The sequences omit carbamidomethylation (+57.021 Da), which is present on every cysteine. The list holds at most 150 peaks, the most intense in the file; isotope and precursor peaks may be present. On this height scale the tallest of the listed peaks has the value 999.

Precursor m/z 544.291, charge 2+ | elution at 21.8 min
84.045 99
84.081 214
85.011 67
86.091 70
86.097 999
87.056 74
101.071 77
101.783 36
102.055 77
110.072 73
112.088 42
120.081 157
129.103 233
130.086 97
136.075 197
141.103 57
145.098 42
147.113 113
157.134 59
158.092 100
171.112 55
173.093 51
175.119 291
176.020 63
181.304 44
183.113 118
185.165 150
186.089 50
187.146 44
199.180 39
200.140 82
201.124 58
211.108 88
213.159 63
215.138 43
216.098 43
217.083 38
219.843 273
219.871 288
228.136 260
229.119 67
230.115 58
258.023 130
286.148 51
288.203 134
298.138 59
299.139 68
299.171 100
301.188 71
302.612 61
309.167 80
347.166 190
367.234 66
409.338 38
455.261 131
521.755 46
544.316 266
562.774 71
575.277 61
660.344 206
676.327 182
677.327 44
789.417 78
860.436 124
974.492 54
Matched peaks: y1 at 175.119, y3 at 347.166, y5 at 575.277, y6 at 676.327, y7 at 789.417, y8 at 860.436, y9 at 974.492, b2 at 228.136, b3 at 299.171, y1-NH3 at 158.092, b2-NH3 at 211.108, a2 at 200.140, immonium L/I at 86.097, immonium N at 87.056, immonium R-NH3 at 112.088, y6+i at 677.327
Rank 1: LNAITLDGDR, 0.99
Formula: C45H78N14O17 | Organism: Saccharomyces cerevisiae | Observed mass: 1086.567 Da | Residues the ladder does not order: L6-D7, G8-D9

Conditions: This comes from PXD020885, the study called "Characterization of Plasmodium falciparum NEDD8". The sample analysed here came from Saccharomyces cerevisiae. Sample conditions: strain: BY4741; material: anti-HA immunoprecipitate of cell lysate; genotype: rub1 deletion expressing HA-tagged P. falciparum NEDD8; treatment: anti-HA immunoprecipitation; medium: YPD; extract: in-gel tryptic digest. The enzyme used for digestion was trypsin. Run on Q Exactive HF, fragmented with HCD.